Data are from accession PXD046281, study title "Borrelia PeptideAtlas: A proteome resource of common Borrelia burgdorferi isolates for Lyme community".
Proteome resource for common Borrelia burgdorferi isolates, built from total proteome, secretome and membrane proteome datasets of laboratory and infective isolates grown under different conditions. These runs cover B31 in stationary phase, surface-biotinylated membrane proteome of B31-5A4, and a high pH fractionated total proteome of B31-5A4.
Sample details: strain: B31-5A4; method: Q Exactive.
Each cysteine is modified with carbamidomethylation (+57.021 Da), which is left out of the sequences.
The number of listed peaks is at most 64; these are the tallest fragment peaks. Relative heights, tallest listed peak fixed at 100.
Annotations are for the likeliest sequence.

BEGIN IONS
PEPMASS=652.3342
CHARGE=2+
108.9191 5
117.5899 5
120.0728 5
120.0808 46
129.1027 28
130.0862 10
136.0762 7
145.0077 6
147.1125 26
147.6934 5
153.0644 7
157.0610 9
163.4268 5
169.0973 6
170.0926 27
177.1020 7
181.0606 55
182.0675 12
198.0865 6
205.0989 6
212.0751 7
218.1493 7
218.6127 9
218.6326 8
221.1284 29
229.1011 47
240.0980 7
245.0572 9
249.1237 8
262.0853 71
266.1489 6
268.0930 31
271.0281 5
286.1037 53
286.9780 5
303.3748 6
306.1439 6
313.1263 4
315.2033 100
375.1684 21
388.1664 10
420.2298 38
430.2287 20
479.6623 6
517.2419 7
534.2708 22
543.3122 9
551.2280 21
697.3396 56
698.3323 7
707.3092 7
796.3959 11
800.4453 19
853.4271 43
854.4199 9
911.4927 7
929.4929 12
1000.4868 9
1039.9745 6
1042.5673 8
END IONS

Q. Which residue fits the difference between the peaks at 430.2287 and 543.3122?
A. Subtraction gives 113.0835, which matches the residue mass of leucine or isoleucine (L/I) (113.0841).

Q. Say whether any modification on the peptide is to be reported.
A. Yes. Present: oxidation on M2.

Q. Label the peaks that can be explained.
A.
  147.1125 y1 +K
  218.1493 y2 +A
  315.2033 y3 +P
  430.2287 y4 +D
  543.3122 y5 +I
  800.4453 y8 +SGI
  929.4929 y9 +E
  1042.5673 y10 +I
  262.0853 b2 +NM[Oxidation]
  375.1684 b3 +I
  129.1027 y1-H2O
  130.0862 y1-NH3
  198.0865 b2-CH4SO
  245.0572 b2-NH3
  697.3396 b7-CH4SO
  698.3323 b7-CH4SO+i

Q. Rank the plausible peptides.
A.
1) NM[Oxidation]IESGIIDPAK, 0.99

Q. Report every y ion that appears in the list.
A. y1, y2, y3, y4, y5, y8, y9 and y10.